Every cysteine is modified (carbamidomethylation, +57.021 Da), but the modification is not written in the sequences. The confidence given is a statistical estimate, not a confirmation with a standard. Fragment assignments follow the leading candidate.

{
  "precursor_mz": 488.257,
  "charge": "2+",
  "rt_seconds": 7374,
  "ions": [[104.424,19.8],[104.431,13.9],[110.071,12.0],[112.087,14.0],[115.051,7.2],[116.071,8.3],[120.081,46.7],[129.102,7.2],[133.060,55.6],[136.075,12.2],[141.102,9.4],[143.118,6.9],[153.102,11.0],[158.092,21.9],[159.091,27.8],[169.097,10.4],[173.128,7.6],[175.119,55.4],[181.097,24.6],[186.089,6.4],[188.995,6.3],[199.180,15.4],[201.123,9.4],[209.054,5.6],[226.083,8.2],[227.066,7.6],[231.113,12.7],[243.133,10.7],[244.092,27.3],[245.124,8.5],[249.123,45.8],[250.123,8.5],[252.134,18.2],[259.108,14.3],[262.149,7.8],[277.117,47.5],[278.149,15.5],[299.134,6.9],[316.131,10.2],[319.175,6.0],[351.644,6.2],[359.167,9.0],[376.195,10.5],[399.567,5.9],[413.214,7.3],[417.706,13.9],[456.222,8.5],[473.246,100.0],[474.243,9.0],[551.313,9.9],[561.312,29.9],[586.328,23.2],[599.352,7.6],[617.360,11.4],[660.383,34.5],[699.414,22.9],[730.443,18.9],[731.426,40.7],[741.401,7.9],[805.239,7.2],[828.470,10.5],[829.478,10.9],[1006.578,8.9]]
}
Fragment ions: y1 +R at 175.119, y4 +SLW at 561.312, y5 +V at 660.383, y6 +A at 731.426, y7 +P at 828.470, b3 +M(+15.99)PA at 316.131, y1-NH3 at 158.092, b2-CH4SO at 181.097, b3-CH4SO at 252.134, b6-CH4SO at 551.313, imm. R-NH3 at 112.087, imm. W at 159.091, y7+i at 829.478
Top hit: M(+15.99)PAVSLWR (prob. 0.99)
Modifications: oxidation on M1 | Cleavages seen: 5 of 7

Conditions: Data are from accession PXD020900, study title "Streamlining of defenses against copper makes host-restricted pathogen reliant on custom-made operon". The sample analysed here came from Bordetella bronchiseptica. Sample details: material: cells; medium: Stainer-Scholte medium. Digest: trypsin. Which instrument? Q Exactive.